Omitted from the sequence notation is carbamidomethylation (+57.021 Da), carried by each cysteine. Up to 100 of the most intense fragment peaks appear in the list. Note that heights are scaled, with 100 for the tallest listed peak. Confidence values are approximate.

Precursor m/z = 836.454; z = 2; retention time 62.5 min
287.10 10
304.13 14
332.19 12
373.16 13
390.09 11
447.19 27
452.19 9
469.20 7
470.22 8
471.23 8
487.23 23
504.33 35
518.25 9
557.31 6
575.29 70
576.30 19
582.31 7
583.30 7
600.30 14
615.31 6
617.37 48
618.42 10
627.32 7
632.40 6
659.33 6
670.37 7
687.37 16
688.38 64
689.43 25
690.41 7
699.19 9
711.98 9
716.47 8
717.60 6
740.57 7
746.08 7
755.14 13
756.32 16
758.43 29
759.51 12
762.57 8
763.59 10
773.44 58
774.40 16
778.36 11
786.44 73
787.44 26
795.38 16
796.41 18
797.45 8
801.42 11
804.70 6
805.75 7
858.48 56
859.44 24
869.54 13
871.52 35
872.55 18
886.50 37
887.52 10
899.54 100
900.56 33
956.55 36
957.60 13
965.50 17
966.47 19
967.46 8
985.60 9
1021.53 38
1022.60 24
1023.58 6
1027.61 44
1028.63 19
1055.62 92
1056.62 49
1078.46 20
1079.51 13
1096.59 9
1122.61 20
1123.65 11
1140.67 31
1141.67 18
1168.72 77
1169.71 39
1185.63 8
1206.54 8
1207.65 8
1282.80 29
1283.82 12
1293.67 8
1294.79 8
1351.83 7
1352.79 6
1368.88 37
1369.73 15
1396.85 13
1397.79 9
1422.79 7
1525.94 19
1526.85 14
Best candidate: FRPNTAVIGVINNEK, probability 90%
PTMs: none
Elemental formula: C74H122N22O22
Explained intensity: 55%
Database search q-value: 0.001
Organism: Mesomycoplasma hyopneumoniae
Neutral mass: 1670.893 Da
Residues whose order the peaks leave open: F1-R2, P3-T5
Marked peaks:
287.10	b2-NH3
304.13	b2
373.16	y3-NH3 or a3
390.09	y3
487.23	y4-NH3 or a4
504.33	y4
600.30	y5-NH3
617.37	y5
618.42	y5 isotope
659.33	a6
670.37	b6-NH3
687.37	b6
716.47	y6
758.43	a7
773.44	y7
774.40	y7 isotope
786.44	b7
787.44	b7 isotope
869.54	y8-NH3
886.50	y8
887.52	y8 isotope
899.54	b8
900.56	b8 isotope
956.55	b9
957.60	b9 isotope
985.60	y9
1055.62	b10
1056.62	y10
1140.67	y11-NH3 or a11
1168.72	b11
1169.71	b11 isotope
1282.80	b12
1283.82	b12 isotope
1351.83	y13-NH3
1352.79	y13-NH3 isotope
1368.88	y13
1369.73	y13 isotope
1396.85	b13
1397.79	b13 isotope
1525.94	b14
1526.85	b14 isotope

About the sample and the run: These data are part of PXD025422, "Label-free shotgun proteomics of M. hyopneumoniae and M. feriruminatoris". The study covers Mesomycoplasma hyopneumoniae 232 and Mycoplasma feriruminatoris. The sample was digested using trypsin. MS instrument: LTQ Orbitrap Velos | fragmentation: CID. MS2 resolution: low (0.5 m/z tolerance).